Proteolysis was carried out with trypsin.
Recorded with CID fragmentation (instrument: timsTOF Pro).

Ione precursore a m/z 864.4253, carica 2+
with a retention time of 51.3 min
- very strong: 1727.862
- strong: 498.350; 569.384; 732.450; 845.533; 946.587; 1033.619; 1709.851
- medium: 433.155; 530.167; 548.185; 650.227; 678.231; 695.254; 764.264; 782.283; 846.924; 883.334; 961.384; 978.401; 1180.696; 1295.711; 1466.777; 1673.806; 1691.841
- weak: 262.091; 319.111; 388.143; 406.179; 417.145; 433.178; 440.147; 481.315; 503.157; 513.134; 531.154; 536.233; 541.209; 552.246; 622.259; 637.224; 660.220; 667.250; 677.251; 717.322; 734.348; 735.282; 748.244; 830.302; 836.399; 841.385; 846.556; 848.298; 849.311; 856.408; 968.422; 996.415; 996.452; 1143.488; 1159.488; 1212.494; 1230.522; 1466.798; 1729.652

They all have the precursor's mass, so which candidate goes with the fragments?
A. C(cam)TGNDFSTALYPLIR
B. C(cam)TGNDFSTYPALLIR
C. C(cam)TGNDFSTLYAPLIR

Option C, C(cam)TGNDFSTLYAPLIR. Compare the matched b and y ions: 15 for A, 13 for B and 19 for C.

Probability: 99%
Interpreted peaks:
y4	498.350
y5	569.384
y6	732.450
y7	845.533
y8	946.587
y9	1033.619
y10	1180.696
y11	1295.711
y13	1466.777
b2	262.091
b3	319.111
b4	433.155
b5	548.185
b6	695.254
b7	782.283
b8	883.334
b9	996.415
b10	1159.488
b11	1230.522
y4-NH3	481.315
b5-H2O	530.167
b5-NH3	531.154
b6-H2O	677.251
b6-NH3	678.231
b7-H2O	764.264
b9-H2O	978.401
b11-H2O	1212.494
a9	968.422
p	1727.862